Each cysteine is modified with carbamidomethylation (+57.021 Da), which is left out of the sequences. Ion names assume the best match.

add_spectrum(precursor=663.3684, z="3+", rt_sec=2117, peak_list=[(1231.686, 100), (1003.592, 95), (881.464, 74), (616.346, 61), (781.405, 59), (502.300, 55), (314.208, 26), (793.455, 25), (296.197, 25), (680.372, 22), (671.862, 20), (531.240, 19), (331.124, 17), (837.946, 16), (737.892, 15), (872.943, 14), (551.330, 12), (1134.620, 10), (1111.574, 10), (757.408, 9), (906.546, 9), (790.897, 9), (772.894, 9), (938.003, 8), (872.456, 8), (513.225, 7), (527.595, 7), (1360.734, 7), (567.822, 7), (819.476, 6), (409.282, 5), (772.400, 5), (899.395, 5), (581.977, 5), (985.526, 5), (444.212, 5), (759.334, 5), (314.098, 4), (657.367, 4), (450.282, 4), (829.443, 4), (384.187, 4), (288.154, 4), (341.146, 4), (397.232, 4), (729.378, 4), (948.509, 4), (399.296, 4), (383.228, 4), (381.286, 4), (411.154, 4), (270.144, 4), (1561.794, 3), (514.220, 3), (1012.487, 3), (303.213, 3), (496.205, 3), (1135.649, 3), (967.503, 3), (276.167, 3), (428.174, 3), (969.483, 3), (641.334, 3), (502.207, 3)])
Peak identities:
int SLS-H2O 270.144
y4(2+) 276.167
int SLS 288.154
b3-H2O 296.197
y2 303.213
b3 314.208
int SNE 331.124
int NEP 341.146
y6(2+) 397.232
b4-H2O 409.282
int SNEP 428.174
y3 450.282
y8(2+) 502.300
y4 551.330
y9(2+) 567.822
y10(2+) 616.346
prec-H2O(3+) 657.367
y11-H2O(2+) 671.862
y5 680.372
y12-NH3(2+) 729.378
y12(2+) 737.892
b7 757.408
y13-H2O(2+) 772.400
y13-NH3(2+) 772.894
y13(2+) 781.405
y6 793.455
y14(2+) 837.946
y15-H2O(2+) 872.456
y15-NH3(2+) 872.943
y15(2+) 881.464
y7 906.546
y16(2+) 938.003
y8 1003.592
y10 1231.686
y11 1360.734
y13 1561.794
Candidates:
- LLSLSNEPMPLLETFKR (99%)
Modified residues: none; Formula: C90H150N22O26S; Theoretical neutral mass: 1987.0812 Da; Precursor error: +1.1 ppm; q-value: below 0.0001; Taxon: Myxococcus xanthus

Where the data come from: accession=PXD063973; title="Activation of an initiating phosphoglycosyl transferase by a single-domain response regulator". The origin of the sample is Myxococcus xanthus DK 1622. Sample details: strain: DK1622 background; material: cells. Digest: trypsin. MS instrument: Orbitrap Exploris 480 | fragmentation: HCD.